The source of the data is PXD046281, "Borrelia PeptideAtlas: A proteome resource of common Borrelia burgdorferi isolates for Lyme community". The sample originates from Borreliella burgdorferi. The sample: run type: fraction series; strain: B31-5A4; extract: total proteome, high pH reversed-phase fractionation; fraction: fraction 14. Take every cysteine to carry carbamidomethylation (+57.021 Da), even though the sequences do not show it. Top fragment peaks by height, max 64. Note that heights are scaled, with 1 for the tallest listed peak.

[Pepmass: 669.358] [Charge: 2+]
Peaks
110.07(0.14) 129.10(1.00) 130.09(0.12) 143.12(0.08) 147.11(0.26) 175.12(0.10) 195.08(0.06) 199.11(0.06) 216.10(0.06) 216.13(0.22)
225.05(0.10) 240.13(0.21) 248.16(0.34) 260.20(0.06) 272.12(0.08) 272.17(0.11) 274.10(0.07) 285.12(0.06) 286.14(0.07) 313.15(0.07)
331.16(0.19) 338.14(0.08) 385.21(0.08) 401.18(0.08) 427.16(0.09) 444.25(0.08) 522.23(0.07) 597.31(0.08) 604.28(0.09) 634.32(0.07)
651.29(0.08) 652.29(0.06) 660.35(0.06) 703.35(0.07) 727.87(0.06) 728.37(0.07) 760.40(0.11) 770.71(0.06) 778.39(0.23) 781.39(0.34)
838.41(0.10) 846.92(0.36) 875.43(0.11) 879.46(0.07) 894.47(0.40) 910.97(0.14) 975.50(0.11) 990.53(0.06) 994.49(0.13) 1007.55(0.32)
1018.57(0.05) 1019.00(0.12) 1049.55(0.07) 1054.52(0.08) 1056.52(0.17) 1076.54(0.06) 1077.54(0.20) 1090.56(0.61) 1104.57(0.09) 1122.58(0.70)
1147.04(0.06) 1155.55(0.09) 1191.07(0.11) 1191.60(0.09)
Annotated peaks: no assignments
Candidate peptides: unknown
Precursor neutral mass: 1336.701 Da